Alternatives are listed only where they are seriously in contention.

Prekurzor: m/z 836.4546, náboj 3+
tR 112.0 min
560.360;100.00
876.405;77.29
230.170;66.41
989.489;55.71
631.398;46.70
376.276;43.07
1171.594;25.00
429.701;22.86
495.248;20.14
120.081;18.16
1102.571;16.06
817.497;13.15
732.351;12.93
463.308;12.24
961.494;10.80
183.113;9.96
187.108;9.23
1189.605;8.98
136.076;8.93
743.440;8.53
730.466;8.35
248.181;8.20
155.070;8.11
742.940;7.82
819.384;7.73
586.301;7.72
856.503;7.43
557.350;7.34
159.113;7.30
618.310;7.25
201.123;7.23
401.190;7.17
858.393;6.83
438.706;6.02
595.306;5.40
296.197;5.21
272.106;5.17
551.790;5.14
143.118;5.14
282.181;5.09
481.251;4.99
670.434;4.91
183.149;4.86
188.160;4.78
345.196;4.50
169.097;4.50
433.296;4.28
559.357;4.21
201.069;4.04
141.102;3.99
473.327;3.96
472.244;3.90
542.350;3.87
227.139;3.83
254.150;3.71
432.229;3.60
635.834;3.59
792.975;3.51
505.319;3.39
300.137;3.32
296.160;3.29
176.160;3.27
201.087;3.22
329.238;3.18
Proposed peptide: (tmt)-DSWNSGIISVMSALSVAPSK(tmt)
Confidence in the match: 0.99
Calculated monoisotopic mass: 2506.3507 Da; Intensity explained: 70%; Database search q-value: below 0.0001; Protein: MICOS complex subunit MIC13 (Micos13, Q8R404); Location: 83-102; Organism: Mus musculus
Annotated peaks: 560.360 = y3; 876.405 = b6; 230.170 = whole tag; 989.489 = b7; 631.398 = y4; 376.276 = y1; 1171.594 = b9-H2O; 1102.571 = b8; 817.497 = y6; 732.351 = b4; 463.308 = y2; 961.494 = a7; 183.113 = internal IS-H2O; 187.108 = internal SV; 1189.605 = b9; 730.466 = y5; 819.384 = b5; 159.113 = internal SV-CO; 618.310 = b3; 201.123 = internal IS; 858.393 = b6-H2O; 345.196 = b1; 169.097 = internal AP; 141.102 = internal AP-CO; 542.350 = y3-H2O; 432.229 = b2

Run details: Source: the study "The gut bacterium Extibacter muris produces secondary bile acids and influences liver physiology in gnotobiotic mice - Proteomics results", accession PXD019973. In terms of species, the sample is from Mus musculus. The proteins were cleaved with trypsin. These spectra were measured on Q Exactive HF.